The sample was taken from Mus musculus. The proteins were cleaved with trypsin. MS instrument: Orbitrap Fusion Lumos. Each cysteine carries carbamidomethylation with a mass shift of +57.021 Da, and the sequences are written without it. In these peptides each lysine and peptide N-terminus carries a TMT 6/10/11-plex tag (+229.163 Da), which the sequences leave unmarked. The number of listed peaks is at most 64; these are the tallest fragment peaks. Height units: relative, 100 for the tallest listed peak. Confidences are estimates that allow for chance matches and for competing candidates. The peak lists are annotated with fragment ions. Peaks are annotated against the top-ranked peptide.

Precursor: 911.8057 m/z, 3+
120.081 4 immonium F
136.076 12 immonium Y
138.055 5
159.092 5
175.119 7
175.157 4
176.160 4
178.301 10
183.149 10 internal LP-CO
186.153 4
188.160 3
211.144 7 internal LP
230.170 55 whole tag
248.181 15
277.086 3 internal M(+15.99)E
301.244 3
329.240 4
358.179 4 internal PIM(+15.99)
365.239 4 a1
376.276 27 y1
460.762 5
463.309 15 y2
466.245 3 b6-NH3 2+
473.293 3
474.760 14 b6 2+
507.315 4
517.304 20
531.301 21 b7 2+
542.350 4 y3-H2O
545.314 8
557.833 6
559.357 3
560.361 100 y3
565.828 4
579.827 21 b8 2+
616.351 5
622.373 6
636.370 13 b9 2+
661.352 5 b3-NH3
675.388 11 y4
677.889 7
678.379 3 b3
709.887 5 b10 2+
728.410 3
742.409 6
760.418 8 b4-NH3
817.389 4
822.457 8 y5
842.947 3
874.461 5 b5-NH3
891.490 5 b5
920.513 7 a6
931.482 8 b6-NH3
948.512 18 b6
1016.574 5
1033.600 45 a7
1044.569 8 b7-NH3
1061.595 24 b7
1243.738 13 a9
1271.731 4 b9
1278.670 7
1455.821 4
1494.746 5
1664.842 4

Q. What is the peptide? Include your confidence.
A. YREVNGLPIM(+15.99)ESNYFDPSK
Assignment confidence: confident, 99%